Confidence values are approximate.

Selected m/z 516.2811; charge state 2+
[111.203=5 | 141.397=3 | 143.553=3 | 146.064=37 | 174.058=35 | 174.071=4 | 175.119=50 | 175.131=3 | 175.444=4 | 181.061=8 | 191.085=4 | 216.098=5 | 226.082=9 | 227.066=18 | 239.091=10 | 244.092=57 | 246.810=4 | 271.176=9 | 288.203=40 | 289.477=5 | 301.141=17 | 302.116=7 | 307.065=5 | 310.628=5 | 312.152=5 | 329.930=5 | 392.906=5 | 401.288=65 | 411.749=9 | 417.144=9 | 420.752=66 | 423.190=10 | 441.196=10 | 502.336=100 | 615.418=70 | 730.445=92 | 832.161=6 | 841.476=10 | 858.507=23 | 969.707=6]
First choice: [+42.0106]-MQDLTLIR - very strong
Modifications: acetylation on the N-terminus
Calculated mass: 1030.5481 Da
Precursor error: -0.5 ppm
Explained intensity: 81%
Backbone bonds with an ion: 7 of 7
Source protein: Receptor expression-enhancing protein 2 (REEP2, Q9BRK0)
Observed mass: 1030.548 Da
Order taken from the database: none
Marked peaks:
m/z 502.34: y4
m/z 730.45: y6
m/z 615.42: y5
m/z 420.75: y7-H2O^2+
m/z 401.29: y3
m/z 244.09: internal QD
m/z 175.12: y1
m/z 288.20: y2
m/z 146.06: a1
m/z 174.06: b1
m/z 858.51: y7
m/z 841.48: y7-NH3
m/z 417.14: b3
m/z 271.18: y2-NH3
m/z 302.12: b2
m/z 216.10: internal QD-CO

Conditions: Biological source: Homo sapiens. Fragmentation mode: HCD.